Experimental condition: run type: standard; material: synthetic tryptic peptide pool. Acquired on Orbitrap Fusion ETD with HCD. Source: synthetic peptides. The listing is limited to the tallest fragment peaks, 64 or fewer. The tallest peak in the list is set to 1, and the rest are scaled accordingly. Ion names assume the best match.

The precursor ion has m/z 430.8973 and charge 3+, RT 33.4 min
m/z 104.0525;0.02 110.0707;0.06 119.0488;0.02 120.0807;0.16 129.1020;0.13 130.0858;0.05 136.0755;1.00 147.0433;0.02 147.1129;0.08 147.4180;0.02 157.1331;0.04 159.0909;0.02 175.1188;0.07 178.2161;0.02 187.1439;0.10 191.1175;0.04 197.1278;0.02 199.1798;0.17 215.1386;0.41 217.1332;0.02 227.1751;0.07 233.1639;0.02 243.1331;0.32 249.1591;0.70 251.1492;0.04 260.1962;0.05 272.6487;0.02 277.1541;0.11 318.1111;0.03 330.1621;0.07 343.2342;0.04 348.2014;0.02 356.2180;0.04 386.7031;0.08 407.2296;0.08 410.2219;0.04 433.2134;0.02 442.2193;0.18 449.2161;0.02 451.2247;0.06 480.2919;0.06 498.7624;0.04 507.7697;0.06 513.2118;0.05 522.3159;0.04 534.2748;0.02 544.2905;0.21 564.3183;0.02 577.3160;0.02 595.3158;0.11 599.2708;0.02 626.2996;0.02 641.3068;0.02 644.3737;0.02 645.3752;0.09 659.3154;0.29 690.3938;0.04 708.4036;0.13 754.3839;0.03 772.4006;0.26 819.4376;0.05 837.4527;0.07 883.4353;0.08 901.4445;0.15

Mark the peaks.
y1 +K = 147.1129 | y2 +I = 260.1962 | y3 +M[Oxidation] = 407.2296 | y4 +H = 544.2905 | y4++ = 272.6487 | y5 +N[Deamidated] = 659.3154 | y5++ = 330.1621 | y6 +L = 772.4006 | y6++ = 386.7031 | y7 +E = 901.4445 | y7++ = 451.2247 | y8++ +I = 507.7697 | b2 +YI = 277.1541 | y1-H2O = 129.1020 | y1-NH3 = 130.0858 | y3-CH4SO = 343.2342 | y4-CH4SO = 480.2919 | y5-CH4SO = 595.3158 | y6-CH4SO = 708.4036 | y7-CH4SO = 837.4527 | y7-H2O = 883.4353 | y7-H2O++ = 442.2193 | y8-H2O++ = 498.7624 | a2 = 249.1591 | int II-CO = 199.1798 | int IE-CO = 215.1386 | int II = 227.1751 | int IE = 243.1331 | int IIE = 356.2180 | int LN[Deamidated]HM[Oxidation] = 513.2118 | Imm-M = 104.0525 | Imm-H = 110.0707 | Imm-Y = 136.0755

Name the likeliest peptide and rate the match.
#1 YIIELN[Deamidated]HM[Oxidation]IK | 0.99

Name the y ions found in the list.
y1, y2, y3, y4, y5, y6, y7 and y8.

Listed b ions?
b2.

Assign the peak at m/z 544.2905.
Assignment for m/z 544.2905: y4, i.e. the last 4 residues (HMIK), charge 1+.

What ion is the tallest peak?
The identity of the m/z 136.0755 peak is Imm-Y: the immonium ion of tyrosine.